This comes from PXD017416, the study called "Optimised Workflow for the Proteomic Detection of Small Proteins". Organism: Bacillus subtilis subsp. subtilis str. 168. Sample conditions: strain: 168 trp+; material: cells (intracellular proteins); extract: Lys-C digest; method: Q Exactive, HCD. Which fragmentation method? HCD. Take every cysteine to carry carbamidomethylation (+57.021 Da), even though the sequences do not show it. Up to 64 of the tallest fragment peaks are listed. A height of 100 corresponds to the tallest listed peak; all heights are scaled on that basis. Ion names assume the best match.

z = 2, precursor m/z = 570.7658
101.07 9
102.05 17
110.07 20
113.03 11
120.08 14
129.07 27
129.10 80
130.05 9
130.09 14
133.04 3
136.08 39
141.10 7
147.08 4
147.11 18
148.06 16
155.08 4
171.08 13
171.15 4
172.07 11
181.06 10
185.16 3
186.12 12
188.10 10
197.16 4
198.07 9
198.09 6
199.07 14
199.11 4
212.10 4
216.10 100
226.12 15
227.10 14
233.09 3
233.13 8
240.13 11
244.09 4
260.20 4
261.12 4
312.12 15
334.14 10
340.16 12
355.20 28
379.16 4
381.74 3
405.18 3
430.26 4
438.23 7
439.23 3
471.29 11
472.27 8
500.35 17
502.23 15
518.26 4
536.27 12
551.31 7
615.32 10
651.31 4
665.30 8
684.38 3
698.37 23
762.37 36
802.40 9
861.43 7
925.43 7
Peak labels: y1 at 148.06; y4 at 536.27; y6 at 762.37; y7 at 925.43; b2 at 216.10; b3 at 379.16; y1-H2O at 130.05; y4-CH4SO at 472.27; y4-H2O at 518.26; y6-CH4SO at 698.37; y7-CH4SO at 861.43; b2-H2O at 198.09; b2-NH3 at 199.07; a2 at 188.10; internal PEK at 355.20; internal EKM(+15.99) at 405.18; internal PEKM(+15.99) at 502.23; internal PEKM(+15.99)L at 615.32; imm E at 102.05; imm Y at 136.08
Best hit: TNYPEKM(+15.99)LE (confidence 99%)
Theoretical neutral mass: 1139.5169 Da; Error: +0.1 ppm; Cleavages seen: 4 of 8; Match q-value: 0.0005; Termini: one end was not made by the enzyme; Order taken from the database: T1-N2, P4-E5, K6-L8